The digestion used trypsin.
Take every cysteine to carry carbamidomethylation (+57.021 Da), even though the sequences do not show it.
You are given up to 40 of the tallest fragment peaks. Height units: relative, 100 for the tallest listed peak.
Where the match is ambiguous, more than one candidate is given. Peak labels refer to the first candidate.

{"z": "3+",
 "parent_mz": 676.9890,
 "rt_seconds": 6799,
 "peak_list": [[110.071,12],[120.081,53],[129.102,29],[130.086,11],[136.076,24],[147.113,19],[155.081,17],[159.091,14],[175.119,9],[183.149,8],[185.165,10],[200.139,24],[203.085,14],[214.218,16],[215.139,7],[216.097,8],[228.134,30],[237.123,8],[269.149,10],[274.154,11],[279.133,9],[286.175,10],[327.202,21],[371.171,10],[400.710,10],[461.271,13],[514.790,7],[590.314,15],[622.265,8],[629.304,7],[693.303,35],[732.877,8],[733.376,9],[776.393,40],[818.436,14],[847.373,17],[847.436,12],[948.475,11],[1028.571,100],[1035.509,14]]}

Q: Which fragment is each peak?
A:
* 120.08 = immonium F
* 129.10 = y1-H2O
* 130.09 = y1-NH3
* 147.11 = y1
* 159.09 = immonium W
* 203.09 = b3-H2O++
* 461.27 = y4
* 590.31 = y5
* 622.27 = b5
* 629.30 = b6-CH4SO
* 693.30 = b6
* 776.39 = y6
* 847.37 = b8
* 847.44 = y7
* 948.48 = y8
* 1035.51 = y9

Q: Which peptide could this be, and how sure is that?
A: KM(ox)M(ox)AQAPGFSTAWENSLK
Probability correct: 99%

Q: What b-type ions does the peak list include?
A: b5, b6 and b8.